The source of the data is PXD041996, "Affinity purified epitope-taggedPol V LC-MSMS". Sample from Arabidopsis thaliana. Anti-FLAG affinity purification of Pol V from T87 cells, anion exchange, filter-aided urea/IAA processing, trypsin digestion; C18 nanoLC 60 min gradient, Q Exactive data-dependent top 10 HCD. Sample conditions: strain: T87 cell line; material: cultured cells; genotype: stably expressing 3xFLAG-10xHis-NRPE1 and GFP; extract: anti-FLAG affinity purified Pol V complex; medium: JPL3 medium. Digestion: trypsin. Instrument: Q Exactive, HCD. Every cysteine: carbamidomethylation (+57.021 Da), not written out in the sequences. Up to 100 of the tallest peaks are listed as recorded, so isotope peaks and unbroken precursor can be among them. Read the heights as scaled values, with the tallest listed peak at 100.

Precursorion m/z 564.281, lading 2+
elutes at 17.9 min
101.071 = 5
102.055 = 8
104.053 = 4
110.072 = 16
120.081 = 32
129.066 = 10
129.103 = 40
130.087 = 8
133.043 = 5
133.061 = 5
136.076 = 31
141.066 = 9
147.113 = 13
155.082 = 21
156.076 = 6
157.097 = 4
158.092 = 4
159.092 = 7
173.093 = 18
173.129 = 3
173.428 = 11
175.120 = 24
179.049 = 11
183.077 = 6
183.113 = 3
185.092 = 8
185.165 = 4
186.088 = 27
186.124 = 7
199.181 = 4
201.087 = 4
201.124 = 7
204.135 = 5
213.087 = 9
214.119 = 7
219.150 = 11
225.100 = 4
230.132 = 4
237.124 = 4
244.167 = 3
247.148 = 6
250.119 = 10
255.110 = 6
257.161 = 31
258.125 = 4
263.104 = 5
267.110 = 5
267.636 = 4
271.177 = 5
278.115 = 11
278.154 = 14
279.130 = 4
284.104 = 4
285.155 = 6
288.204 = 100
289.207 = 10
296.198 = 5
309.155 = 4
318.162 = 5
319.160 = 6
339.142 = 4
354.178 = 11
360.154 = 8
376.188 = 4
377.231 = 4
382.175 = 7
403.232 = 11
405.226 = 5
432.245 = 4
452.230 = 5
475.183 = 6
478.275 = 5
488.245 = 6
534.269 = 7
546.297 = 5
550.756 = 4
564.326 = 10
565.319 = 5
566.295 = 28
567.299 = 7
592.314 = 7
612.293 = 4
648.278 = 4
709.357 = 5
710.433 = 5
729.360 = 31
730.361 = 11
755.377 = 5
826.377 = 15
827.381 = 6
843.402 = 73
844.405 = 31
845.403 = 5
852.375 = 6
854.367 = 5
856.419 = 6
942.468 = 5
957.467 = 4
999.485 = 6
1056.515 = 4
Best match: AGGVNYYDIR (99%)
Mods: none; Chemical formula: C50H74N14O16; Theoretical neutral mass: 1126.5407 Da; Matched intensity: 55%; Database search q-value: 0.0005; Peptide ends: one end was not made by the enzyme
Assignments:
mz,ion
175.120,y1
288.204,y2
403.232,y3
566.295,y4
729.360,y5
843.402,y6
942.468,y7
999.485,y8
1056.515,y9
129.066,b2
186.088,b3
285.155,b4
271.177,y2-NH3
826.377,y6-NH3
382.175,b5-NH3
101.071,a2
158.092,a3
257.161,a4
129.103,int GV-CO
157.097,int GV
186.124,int VN-CO
214.119,int VN
250.119,int NY-CO
278.115,int NY
136.076,imm Y
289.207,y2 M+1
567.299,y4 M+1
730.361,y5 M+1
827.381,y6-NH3 M+1
844.405,y6 M+1
845.403,y6 M+2